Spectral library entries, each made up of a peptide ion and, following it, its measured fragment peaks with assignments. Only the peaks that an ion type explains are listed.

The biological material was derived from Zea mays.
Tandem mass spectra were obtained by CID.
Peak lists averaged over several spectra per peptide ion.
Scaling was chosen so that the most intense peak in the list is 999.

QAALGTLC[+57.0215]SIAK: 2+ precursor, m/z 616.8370
271.138 134 b3
331.235 93 y3
367.190 129 b4-NH3
508.274 291 y10-H2O(2+)
524.269 129 b6-H2O
525.263 99 b6-NH3
578.296 106 y5
607.823 601 precursor-H2O(2+)
608.322 627 precursor-NH3(2+)
691.370 94 y6
792.414 466 y7
831.438 153 y8-H2O
849.438 999 y8
962.529 489 y9
1033.561 369 y10
1104.590 208 y11
Reliability: 99%

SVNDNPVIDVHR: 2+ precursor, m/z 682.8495
312.171 108 y2
411.241 66 y3
416.165 90 b4
513.192 94 b5-NH3
526.266 297 y4
530.215 121 b5
589.795 138 y10(2+)
639.349 308 y5
674.334 177 precursor-NH3(2+)
674.830 217 precursor-NH3(2+) isotope
738.425 130 y6
818.432 77 y7-NH3
835.469 999 y7
949.518 285 y8
1064.544 186 y9
Reliability: 99%

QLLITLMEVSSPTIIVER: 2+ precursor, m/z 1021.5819
355.227 316 b3
403.223 216 y3
468.311 294 b4
516.306 174 y4
551.348 258 b5-H2O
552.335 312 b5-NH3
569.359 433 b5
664.430 235 b6-H2O
682.441 389 b6
795.464 95 b7-H2O
813.477 304 b7
814.493 156 b7 isotope
914.519 623 y8
925.493 132 b8-NH3
942.518 349 b8
1001.549 999 y9
1012.565 210 precursor-H2O(2+)
1013.065 290 precursor-H2O(2+) isotope
1041.587 248 b9
1100.616 325 y10
1128.617 154 b10
1229.659 271 y11
1360.701 199 y12
1361.698 207 y12 isotope
Reliability: 99%